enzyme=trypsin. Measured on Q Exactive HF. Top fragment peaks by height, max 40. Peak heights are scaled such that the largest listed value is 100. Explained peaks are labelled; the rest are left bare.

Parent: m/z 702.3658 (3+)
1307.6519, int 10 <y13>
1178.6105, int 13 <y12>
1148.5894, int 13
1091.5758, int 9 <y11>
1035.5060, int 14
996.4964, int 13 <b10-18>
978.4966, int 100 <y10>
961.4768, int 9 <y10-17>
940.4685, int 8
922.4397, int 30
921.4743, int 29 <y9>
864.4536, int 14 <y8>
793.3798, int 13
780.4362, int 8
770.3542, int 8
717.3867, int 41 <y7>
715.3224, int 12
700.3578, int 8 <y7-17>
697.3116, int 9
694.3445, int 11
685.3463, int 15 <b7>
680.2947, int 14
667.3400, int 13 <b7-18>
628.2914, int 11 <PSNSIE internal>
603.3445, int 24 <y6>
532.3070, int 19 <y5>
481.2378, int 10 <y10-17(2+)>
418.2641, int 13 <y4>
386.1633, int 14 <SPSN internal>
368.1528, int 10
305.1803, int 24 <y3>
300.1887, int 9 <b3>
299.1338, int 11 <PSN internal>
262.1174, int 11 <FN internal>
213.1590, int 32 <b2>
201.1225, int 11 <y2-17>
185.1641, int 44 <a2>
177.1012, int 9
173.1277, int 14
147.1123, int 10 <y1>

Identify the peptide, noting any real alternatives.
VLSPSNSIESLGGFNANLSAK (99%)

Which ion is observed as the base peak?
m/z 978.4966 represents y10, namely the last 10 residues (GGFNANLSAK), charge 1+.

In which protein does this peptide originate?
LD-carboxypeptidase (IGS65_006985, A0AAX1K178), residues 12 to 32.